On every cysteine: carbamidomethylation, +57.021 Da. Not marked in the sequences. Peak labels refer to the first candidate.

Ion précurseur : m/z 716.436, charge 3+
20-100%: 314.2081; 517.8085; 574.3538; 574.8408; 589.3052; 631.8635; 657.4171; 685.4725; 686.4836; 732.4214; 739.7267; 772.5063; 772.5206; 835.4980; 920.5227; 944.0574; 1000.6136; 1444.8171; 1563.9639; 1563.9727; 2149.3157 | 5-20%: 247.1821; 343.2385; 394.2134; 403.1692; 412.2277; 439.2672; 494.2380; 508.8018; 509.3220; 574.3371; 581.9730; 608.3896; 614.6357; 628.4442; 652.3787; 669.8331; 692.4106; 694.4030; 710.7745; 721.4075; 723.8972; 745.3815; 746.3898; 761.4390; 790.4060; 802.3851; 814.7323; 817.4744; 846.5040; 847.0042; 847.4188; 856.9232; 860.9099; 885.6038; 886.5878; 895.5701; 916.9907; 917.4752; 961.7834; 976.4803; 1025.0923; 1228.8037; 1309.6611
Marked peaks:
ISI internal 314.2081
y6^2+ 343.2385
DIQH internal 494.2380
b9-H2O^2+ 508.8018
b9^2+ 517.8085
b10^2+ 574.3371
y5 628.4442
b11^2+ 631.8635
y12^2+ 657.4171
y6 685.4725
b6 721.4075
y7 772.5063
y15^2+ 846.5040
y15^2+ 13C 847.0042
y8 885.6038
y9 1000.6136
b13-H2O 1444.8171
y14 1563.9639
Hits:
1) VKDIQHISILDLSGIVIKR, 99%
Chemical formula: C97H171N27O27 | Share of listed intensity explained: 35%

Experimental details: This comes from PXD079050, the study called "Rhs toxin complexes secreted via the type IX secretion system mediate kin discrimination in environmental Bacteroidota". Taxon: Chryseobacterium nematophagum. Sample details: material: culture supernatant (secreted proteins); genotype: wild type; time: overnight culture; extract: TCA precipitation. Enzymatic digestion was performed using trypsin. Run on timsTOF HT.